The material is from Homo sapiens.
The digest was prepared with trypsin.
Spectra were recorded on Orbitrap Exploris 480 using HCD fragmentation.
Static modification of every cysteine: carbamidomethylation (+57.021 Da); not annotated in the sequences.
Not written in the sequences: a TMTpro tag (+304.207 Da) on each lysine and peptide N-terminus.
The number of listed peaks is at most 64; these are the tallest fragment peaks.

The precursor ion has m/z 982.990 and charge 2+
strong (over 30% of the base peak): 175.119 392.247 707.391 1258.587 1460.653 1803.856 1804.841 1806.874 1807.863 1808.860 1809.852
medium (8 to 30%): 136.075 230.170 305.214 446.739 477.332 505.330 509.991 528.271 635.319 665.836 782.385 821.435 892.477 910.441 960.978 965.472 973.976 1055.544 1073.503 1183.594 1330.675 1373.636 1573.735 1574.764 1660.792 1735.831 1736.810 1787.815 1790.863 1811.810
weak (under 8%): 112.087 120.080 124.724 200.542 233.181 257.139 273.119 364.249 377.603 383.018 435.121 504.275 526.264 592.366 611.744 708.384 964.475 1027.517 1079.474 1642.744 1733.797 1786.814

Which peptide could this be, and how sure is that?
1) SISDNAYQFMLTDR: 0.99

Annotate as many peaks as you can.
112.087 -> Imm-R-17 | 120.080 -> Imm-F | 136.075 -> Imm-Y | 175.119 -> y1 | 273.119 -> y2-17 | 305.214 -> tag ion | 364.249 -> a1 | 392.247 -> b1 | 477.332 -> a2 | 504.275 -> y4 | 505.330 -> b2 | 592.366 -> b3 | 635.319 -> y5 | 707.391 -> b4 | 708.384 -> b4 isotope | 782.385 -> y6 | 821.435 -> b5 | 892.477 -> b6 | 910.441 -> y7 | 973.976 -> prec-18(2+) | 1055.544 -> b7 | 1073.503 -> y8 | 1183.594 -> b8 | 1258.587 -> y10 | 1330.675 -> b9 | 1373.636 -> y11 | 1460.653 -> y12 | 1573.735 -> y13 | 1574.764 -> b11 | 1790.863 -> b13

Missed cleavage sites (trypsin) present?
No missed sites.